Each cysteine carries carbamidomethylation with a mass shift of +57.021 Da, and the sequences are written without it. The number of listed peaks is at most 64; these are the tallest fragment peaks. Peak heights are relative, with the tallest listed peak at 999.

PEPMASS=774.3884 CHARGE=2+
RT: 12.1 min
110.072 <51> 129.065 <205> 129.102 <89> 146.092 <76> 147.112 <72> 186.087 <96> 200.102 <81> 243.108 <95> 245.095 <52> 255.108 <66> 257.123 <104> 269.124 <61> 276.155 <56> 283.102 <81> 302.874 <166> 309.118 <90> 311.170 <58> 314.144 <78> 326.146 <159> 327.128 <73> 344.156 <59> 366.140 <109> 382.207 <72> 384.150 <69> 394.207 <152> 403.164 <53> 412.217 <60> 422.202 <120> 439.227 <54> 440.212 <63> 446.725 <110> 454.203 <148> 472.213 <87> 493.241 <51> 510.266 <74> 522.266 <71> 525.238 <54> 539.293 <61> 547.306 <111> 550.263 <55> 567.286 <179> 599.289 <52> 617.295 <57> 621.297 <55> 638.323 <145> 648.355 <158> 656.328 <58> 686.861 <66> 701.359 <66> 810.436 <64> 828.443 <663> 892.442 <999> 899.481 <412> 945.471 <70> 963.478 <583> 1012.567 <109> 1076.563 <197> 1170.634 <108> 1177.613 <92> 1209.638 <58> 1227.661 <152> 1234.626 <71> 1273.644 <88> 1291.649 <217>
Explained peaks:
147.112,y1 +K
276.155,y2 +E
547.306,y5 +GTI
648.355,y6 +T
892.442,y8 +PM(ox)
446.725,y8²⁺
963.478,y9 +A
1076.563,y10 +I
1177.613,y11 +T
1234.626,y12 +G
1291.649,y13 +G
129.065,b2 +GA
257.123,b3 +Q
314.144,b4 +G
472.213,b6 +GT
656.328,b8 +IA
129.102,y1-H2O
828.443,y8-CH4SO
899.481,y9-CH4SO
945.471,y9-H2O
1012.567,y10-CH4SO
1170.634,y12-CH4SO
1227.661,y13-CH4SO
1273.644,y13-H2O
701.359,y14-H2O²⁺
454.203,b6-H2O
567.286,b7-H2O
638.323,b8-H2O
186.087,int(QG)
200.102,int(AQ)
243.108,int(QGG)
245.095,int(PM(ox))
344.156,int(QGGT)
403.164,int(PM(ox)TG)
617.295,int(PM(ox)TGTI)
Likeliest peptide: GAQGGTIAPM(ox)TGTIEK
Estimated probability: 0.99
Modifications: oxidation on M10
Monoisotopic mass: 1546.7661 Da
Explained intensity: 73%
Bond coverage: 11 of 15
From protein: Methylcrotonoyl-CoA carboxylase subunit alpha, mitochondrial (Mccc1, Q99MR8)
Organism: Mus musculus
Measured neutral mass: 1546.762 Da
Stretches of unproven order: G1-A2, P9-M10, G12-I14

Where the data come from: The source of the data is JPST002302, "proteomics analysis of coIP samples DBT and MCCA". The sample was taken from Mus musculus. The sample: genotype: wild type; treatment: anti-MCCA antibody pull-down. The digesting enzyme was trypsin. Instrument used: Q Exactive. Fragmentation used: HCD.